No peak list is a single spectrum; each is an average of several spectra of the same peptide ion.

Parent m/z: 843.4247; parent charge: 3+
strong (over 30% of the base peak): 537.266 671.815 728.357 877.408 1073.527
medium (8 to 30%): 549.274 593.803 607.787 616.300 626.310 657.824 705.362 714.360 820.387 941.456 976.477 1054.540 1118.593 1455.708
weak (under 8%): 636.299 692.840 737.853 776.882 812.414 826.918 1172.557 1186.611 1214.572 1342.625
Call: ALAADDRVEIC[Carbamidomethyl]QLPVGDGVTLC[Carbamidomethyl]R
Probability correct: 99%
Mods: carbamidomethylation on C11 and carbamidomethylation on C22 | Share of listed intensity explained: 85% | Cleavages seen: 12 of 22 | Order not fixed by the main ion series: A1-L2, A3-V8, G18-V19, T20-R23
Interpreted peaks:
  537.27 y10^2
  549.27 y4
  593.80 y11^2
  607.79 b11^2
  671.82 b12^2
  705.36 y6
  728.36 b13^2
  737.85 y13^2
  776.88 b14^2
  812.41 b8
  820.39 y7
  877.41 y8
  941.46 b9
  976.48 y9
  1054.54 b10
  1073.53 y10
  1172.56 y21^2
  1186.61 y11
  1214.57 b11
  1342.63 b12
  1455.71 b13

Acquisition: The sample originates from Zea mays. Precursor fragmentation: CID.